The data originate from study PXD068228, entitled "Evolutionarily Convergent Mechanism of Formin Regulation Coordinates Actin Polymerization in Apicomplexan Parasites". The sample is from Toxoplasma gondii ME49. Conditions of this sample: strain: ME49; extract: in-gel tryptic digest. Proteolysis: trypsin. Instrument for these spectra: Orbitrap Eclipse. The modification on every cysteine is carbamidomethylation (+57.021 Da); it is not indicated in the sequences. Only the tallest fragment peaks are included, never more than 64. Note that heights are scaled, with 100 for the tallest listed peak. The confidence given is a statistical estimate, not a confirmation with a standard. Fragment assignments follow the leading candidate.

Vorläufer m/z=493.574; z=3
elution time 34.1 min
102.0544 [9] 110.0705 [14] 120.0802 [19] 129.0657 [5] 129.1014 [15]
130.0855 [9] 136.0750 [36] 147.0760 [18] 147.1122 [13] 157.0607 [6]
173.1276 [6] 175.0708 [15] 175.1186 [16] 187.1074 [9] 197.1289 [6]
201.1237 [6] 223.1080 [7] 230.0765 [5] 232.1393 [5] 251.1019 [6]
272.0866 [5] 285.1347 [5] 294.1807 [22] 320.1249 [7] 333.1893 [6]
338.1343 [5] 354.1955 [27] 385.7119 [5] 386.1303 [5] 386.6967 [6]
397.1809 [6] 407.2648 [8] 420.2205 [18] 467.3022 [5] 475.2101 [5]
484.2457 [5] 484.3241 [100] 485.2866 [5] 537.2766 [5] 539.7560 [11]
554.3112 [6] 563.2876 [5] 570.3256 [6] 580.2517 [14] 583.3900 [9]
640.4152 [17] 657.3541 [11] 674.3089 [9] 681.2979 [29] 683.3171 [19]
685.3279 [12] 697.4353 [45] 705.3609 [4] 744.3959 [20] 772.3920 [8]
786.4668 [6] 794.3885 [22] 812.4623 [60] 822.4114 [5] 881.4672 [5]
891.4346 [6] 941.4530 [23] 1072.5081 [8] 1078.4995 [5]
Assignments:
y1+	175.1186
y2+	232.1393
y3+	333.1893
y4+	420.2205
y5+	580.2517
y6+	681.2979
y7+	794.3885
y8+	941.4530
y9+	1078.4995
y9++	539.7560
y12++	683.3171
b6+	685.3279
y12-H2O++	674.3089
b8-H2O+	881.4672
immonium E	102.0544
immonium H	110.0705
immonium F	120.0802
What it could be:
1) LGTEHFITCSTGR [99%]
Mods: only the fixed ones
Monoisotopic mass: 1477.6984 Da
Share of listed intensity explained: 28%
Cleavages seen: 10 of 12
Species: Toxoplasma gondii
Measured neutral mass: 1477.700 Da
Probably co-isolated: KRAESYSSYIFK, charge 3, m/z 493.59; its peaks: y1+ 147.1122, y2+ 294.1807, y3+ 407.2648, b4+ 485.2866, y4+ 570.3256, y6+ 744.3959, b7+ 822.4114, b9+ 1072.5081